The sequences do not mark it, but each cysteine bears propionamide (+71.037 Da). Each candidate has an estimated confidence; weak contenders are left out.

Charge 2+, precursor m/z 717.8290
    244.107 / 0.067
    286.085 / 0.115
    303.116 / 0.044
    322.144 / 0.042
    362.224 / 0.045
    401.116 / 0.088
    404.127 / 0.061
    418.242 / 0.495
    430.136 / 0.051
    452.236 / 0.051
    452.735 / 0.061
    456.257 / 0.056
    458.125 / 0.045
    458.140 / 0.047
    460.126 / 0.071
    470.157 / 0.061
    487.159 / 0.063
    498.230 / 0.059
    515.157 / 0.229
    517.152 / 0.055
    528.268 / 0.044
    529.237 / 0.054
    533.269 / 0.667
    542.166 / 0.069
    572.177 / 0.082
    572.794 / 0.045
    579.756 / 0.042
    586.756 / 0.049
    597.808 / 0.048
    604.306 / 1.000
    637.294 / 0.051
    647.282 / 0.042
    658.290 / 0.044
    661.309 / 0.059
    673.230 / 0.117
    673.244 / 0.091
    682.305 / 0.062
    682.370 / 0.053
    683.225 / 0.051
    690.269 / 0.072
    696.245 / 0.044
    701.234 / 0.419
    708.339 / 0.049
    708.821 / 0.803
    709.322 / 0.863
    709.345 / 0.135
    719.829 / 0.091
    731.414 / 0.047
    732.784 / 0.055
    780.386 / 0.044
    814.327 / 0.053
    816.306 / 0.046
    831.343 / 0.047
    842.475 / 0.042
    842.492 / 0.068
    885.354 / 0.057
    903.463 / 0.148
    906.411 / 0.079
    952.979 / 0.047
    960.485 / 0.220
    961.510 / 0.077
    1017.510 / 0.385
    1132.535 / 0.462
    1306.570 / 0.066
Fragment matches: 418.242 [y4]; 533.269 [y5 +D]; 604.306 [y6 +A]; 903.463 [y8 +WL]; 452.236 [y8++]; 960.485 [y9 +G]; 1017.510 [y10 +G]; 1132.535 [y11 +D]; 1306.570 [y12 +C]; 303.116 [b2 +QC]; 831.343 [b7]; 286.085 [b2-NH3]; 401.116 [b3-NH3]; 458.140 [b4-NH3]; 515.157 [b5-NH3]; 701.234 [b6-NH3]; 814.327 [b7-NH3]; 885.354 [b8-NH3]; 708.821 [precursor-H2O++]; 709.322 [precursor-NH3++]; 244.107 [internal GW]
What it could be: {"QCDGGWLADGSVR": 0.99}
Elemental formula: C59H91N19O21S
Calculated monoisotopic mass: 1433.6358 Da
Mass error: +5.4 ppm
Bonds covered: 8 of 12
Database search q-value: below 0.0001
Measured neutral mass: 1433.643 Da

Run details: Organism(s): Homo sapiens. The sample: material: cerebral cortex; clinical group: Alzheimer disease; extract: sarkosyl-insoluble fraction. Digestion protease: trypsin. Note that the instrument was timsTOF Pro.